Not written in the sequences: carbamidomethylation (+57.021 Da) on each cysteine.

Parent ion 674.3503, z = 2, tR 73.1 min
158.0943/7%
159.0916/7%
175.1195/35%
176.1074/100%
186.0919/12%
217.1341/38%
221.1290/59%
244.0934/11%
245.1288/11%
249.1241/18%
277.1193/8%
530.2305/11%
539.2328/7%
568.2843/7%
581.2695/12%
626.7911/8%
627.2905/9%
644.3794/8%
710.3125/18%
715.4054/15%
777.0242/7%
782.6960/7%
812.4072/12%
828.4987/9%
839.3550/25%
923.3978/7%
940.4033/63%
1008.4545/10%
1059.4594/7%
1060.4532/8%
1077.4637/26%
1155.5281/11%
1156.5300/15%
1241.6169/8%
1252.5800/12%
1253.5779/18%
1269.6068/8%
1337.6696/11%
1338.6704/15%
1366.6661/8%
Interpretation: QDFELAAQNIAK (90%)
Formula: C59H94N16O20; Calculated monoisotopic mass: 1346.6830 Da; Mass error: +2.2 ppm; Intensity explained: 6%; Measured neutral mass: 1346.686 Da; Order not fixed by the main ion series: Q1-D2, F3-E4, A7-K12
Labelled peaks:
158.0943/7% <unassigned>
159.0916/7% <unassigned>
175.1195/35% <unassigned>
176.1074/100% <unassigned>
186.0919/12% <unassigned>
217.1341/38% <unassigned>
221.1290/59% <unassigned>
244.0934/11% <b2>
245.1288/11% <unassigned>
249.1241/18% <unassigned>
277.1193/8% <unassigned>
530.2305/11% <unassigned>
539.2328/7% <unassigned>
568.2843/7% <unassigned>
581.2695/12% <unassigned>
626.7911/8% <unassigned>
627.2905/9% <unassigned>
644.3794/8% <y6>
710.3125/18% <unassigned>
715.4054/15% <y7>
777.0242/7% <unassigned>
782.6960/7% <unassigned>
812.4072/12% <unassigned>
828.4987/9% <y8>
839.3550/25% <unassigned>
923.3978/7% <unassigned>
940.4033/63% <unassigned>
1008.4545/10% <unassigned>
1059.4594/7% <unassigned>
1060.4532/8% <unassigned>
1077.4637/26% <unassigned>
1155.5281/11% <unassigned>
1156.5300/15% <unassigned>
1241.6169/8% <unassigned>
1252.5800/12% <unassigned>
1253.5779/18% <unassigned>
1269.6068/8% <unassigned>
1337.6696/11% <unassigned>
1338.6704/15% <unassigned>
1366.6661/8% <unassigned>
Another precursor seems to contribute: FTPFAQRPDYYNLHTEENYER [z=4] - y1 at 175.1195 | b2 at 249.1241 | y4 at 581.2695 | y5 at 710.3125 | y6 at 839.3550 | y7 at 940.4033 | y8 at 1077.4637

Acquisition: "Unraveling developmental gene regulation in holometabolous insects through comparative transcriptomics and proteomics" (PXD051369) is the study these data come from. The sample originates from Bombyx mori. Experimental condition: material: whole animal; time: pupa, day 3 post-pupation; stage: pupa. Proteolytic enzyme: trypsin. Instrument: Orbitrap Exploris 480 (fragmentation by HCD).